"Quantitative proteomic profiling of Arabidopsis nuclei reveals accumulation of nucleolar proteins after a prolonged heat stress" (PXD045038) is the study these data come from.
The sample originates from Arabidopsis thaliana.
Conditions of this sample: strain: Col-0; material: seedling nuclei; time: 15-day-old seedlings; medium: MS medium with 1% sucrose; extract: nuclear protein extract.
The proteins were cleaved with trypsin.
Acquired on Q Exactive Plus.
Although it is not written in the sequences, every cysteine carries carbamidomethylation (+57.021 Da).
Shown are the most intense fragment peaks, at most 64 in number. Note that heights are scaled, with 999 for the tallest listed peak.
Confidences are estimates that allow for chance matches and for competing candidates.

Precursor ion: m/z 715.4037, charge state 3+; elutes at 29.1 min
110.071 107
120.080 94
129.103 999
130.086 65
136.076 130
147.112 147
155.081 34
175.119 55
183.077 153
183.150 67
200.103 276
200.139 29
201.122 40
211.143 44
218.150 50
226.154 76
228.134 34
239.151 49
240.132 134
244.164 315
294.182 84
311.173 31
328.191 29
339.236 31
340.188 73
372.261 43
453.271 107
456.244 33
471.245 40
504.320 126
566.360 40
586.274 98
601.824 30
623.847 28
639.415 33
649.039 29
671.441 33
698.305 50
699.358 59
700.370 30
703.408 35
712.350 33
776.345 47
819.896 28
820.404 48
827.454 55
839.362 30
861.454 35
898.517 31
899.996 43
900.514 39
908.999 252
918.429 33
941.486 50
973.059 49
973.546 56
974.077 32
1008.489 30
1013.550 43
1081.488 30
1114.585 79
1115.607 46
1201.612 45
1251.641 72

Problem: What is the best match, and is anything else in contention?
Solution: AQKPLELIHTDVCGPIKPK (0.99)

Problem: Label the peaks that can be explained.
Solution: 147.112 -> y_1; 244.164 -> y_2; 372.261 -> y_3; 639.415 -> y_6; 898.517 -> y_8; 1013.550 -> y_9; 1114.585 -> y_10; 1251.641 -> y_11; 908.999 -> y_16(2+); 973.059 -> y_17(2+); 649.039 -> y_17(3+); 200.103 -> b_2; 623.847 -> b_11(2+); 129.103 -> y_1-18; 130.086 -> y_1-17; 226.154 -> y_2-18; 899.996 -> y_16-18(2+); 183.077 -> b_2-17; 311.173 -> b_3-17; 339.236 -> internal KPL; 340.188 -> internal PLE; 453.271 -> internal PLEL; 703.408 -> internal PLELIH; 110.071 -> imm H
Likely co-fragmented peptide: RWQDIKNPGSVNQDPIFK, 3+, precursor 714.71. Ions: 294.182 -> y_2; 471.245 -> b_3; 504.320 -> y_4; 586.274 -> b_4; 699.358 -> b_5; 827.454 -> b_6; 941.486 -> b_7; 1201.612 -> y_11